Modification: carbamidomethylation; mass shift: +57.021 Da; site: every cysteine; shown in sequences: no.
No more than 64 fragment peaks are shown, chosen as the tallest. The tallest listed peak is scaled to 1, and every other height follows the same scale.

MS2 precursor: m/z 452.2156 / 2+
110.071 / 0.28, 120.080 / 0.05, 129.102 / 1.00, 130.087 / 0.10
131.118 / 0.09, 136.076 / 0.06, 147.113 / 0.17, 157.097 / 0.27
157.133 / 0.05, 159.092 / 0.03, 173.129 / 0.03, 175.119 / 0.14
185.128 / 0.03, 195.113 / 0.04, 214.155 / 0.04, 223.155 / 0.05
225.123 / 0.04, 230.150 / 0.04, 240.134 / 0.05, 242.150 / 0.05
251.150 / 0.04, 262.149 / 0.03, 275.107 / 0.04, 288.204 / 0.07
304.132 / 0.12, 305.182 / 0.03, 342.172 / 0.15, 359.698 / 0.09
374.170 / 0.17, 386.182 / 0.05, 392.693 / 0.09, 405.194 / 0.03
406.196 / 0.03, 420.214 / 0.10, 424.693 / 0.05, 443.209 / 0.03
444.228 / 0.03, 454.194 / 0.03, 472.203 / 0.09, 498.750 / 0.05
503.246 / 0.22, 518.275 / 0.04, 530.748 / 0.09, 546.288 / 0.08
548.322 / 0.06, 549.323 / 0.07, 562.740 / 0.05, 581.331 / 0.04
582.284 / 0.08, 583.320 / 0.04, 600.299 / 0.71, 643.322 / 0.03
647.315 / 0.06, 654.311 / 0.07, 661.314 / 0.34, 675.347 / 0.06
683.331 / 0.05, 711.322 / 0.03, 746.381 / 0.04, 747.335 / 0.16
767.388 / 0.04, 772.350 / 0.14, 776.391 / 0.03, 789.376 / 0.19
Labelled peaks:
mz,ion
147.113,y1
406.196,y4
503.246,y5
600.299,y6
747.335,y7
374.170,y7(2+)
157.097,b2
304.132,b3
130.087,y1-NH3
582.284,y6-H2O
683.331,y7-CH4SO
342.172,y7-CH4SO(2+)
240.134,b3-CH4SO
129.102,a2
420.214,precursor-CH4SO(2+)
443.209,precursor-H2O(2+)
195.113,int. PP
454.194,int. PPGSD
Peptide call: GVM(ox)PPGSDK
Reliability: firm
Runners-up: -
Chemical formula: C37H62N10O14S
Mass error: -0.1 ppm
Intensity explained: 52%
Backbone bonds with an ion: 5 of 8
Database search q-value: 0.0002
Order not shown by the fragments: G1-V2, G6-D8

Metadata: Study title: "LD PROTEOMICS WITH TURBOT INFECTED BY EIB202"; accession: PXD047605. This sample is of Scophthalmus maximus origin. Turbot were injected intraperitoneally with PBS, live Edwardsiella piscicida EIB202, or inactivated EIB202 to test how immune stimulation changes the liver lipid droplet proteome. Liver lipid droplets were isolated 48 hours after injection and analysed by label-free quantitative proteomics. Sample conditions: material: liver lipid droplets; time: 48 hours post-injection; treatment: PBS injection (control). Digestion protease: trypsin. Fragment spectra were generated by HCD and measured on Q Exactive HF.